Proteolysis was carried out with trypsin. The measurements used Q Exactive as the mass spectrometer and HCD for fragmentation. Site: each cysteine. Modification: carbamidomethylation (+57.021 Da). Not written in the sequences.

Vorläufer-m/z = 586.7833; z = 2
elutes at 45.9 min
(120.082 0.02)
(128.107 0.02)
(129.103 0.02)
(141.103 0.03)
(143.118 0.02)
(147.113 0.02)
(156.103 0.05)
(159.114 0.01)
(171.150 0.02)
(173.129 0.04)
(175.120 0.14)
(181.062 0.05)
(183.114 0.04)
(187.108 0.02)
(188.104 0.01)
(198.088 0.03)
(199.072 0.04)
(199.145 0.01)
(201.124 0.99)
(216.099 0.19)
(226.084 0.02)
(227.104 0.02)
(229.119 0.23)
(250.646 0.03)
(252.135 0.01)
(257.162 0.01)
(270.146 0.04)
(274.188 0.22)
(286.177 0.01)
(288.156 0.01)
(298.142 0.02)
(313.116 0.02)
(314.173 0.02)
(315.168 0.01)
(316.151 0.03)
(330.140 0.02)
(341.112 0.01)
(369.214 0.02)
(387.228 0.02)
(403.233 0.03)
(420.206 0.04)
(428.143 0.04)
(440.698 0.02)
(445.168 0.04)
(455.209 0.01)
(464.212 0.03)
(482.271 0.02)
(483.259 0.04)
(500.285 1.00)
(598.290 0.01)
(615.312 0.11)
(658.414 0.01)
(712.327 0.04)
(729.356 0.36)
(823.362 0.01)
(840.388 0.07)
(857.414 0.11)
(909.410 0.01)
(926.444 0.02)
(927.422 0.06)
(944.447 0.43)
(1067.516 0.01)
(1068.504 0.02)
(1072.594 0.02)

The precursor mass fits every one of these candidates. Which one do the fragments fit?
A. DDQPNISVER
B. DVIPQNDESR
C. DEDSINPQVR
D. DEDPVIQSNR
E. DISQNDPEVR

E, namely DISQNDPEVR.

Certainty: 0.99
Matched peaks: 175.120 -> y1+ | 188.104 -> int(SQ-CO) | 198.088 -> int(SQ-H2O) | 201.124 -> a2+ | 216.099 -> int(SQ) | 227.104 -> int(PE) | 229.119 -> b2+ | 257.162 -> y2-NH3+ | 274.188 -> y2+ | 288.156 -> a3+ | 298.142 -> b3-H2O+ | 316.151 -> b3+ | 330.140 -> int(SQN) | 403.233 -> y3+ | 420.206 -> y7-H2O++ | 445.168 -> int(SQND) | 464.212 -> y8-NH3++ | 482.271 -> y4-H2O+ | 483.259 -> y4-NH3+ | 500.285 -> y4+ | 598.290 -> y5-NH3+ | 615.312 -> y5+ | 712.327 -> y6-NH3+ | 729.356 -> y6+ | 840.388 -> y7-NH3+ | 857.414 -> y7+ | 926.444 -> y8-H2O+ | 927.422 -> y8-NH3+ | 944.447 -> y8+